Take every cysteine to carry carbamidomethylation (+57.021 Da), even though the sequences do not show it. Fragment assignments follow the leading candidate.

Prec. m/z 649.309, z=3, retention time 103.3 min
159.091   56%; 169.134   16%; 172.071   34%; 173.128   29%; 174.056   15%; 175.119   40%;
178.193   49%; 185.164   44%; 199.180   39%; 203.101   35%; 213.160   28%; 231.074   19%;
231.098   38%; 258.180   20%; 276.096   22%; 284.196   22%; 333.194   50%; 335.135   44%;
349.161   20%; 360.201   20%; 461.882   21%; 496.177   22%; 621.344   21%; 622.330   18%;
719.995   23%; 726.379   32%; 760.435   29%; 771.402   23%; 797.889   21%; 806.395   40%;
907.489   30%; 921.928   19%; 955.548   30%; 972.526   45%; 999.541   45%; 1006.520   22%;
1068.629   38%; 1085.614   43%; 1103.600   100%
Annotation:
mz,ion
333.194,y2
907.489,y6
1103.600,y8
726.379,y11 2+
806.395,y12 2+
172.071,b2
335.135,b3
797.889,y12-NH3 2+
349.161,int PNH
159.091,immonium W
Proposed peptide: NGYCPNHPVIQWFWK
Posterior probability: 90%
Modifications: only the fixed ones
Backbone bonds with an ion: 6 of 14
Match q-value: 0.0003
Protein's organism: Homo sapiens
Precursor neutral mass: 1944.905 Da

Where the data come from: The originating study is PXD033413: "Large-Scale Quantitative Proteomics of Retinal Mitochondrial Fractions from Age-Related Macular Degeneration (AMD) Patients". Sample species: Homo sapiens. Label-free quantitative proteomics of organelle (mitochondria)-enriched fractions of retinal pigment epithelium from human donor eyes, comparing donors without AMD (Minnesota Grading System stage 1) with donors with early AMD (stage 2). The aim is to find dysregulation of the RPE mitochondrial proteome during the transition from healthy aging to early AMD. Recorded for this sample: material: retinal pigment epithelium, organelle-enriched fraction; clinical group: early AMD (Minnesota Grading System stage 2). The peptides result from digestion with trypsin. The instrument was Orbitrap Fusion Lumos.